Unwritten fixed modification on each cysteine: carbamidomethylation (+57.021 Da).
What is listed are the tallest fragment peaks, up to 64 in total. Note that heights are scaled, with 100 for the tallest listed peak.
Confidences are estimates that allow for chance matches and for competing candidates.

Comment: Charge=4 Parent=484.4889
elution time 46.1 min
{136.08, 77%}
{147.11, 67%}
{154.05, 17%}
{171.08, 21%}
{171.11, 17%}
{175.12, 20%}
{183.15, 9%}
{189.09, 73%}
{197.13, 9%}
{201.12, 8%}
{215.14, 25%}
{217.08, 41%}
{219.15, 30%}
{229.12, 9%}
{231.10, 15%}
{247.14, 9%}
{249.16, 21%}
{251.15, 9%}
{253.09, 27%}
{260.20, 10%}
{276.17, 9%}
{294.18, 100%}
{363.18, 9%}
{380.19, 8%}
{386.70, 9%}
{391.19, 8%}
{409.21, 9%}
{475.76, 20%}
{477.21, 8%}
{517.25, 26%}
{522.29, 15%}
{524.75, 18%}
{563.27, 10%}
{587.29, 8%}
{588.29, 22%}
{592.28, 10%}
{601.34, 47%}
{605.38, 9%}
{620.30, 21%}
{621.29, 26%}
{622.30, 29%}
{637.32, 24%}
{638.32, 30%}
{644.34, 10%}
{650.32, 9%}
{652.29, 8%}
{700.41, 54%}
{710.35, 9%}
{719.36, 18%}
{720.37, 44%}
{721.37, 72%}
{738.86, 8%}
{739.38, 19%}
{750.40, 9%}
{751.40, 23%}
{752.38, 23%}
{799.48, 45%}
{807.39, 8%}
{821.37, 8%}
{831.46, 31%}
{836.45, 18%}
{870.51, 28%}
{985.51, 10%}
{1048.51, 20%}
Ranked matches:
* SEELHDKTDKTELDFK - 90%
Formula: C83H131N21O32
Precursor mass error: -0.2 ppm
Explained intensity: 26%
Bonds covered: 7 of 15
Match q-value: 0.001
Measured neutral mass: 1933.926 Da
Order not shown by the fragments: S1-E2, E3-L4, H5-K10, T11-E12
What each peak is: 147.11 -> y1, 189.09 -> a2, 217.08 -> b2, 276.17 -> y2-H2O, 294.18 -> y2, 380.19 -> int(ELH), 391.19 -> y3-H2O, 409.21 -> y3, 522.29 -> y4, 592.28 -> b10++, 738.86 -> y12++, 752.38 -> y6, 821.37 -> b14++
Another precursor seems to contribute: VAVVNQLAR [z=2] - 171.11 -> b2, 175.12 -> y1, 601.34 -> y5, 700.41 -> y6, 799.48 -> y7, 870.51 -> y8

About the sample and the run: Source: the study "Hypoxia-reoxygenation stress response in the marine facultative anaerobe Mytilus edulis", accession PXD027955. Organism of origin: Mytilus edulis. Conditions of this sample: material: digestive gland mitochondria; extract: phosphoprotein enrichment; treatment: normoxic control. The proteins were cleaved with trypsin. For these measurements the instrument was Q Exactive.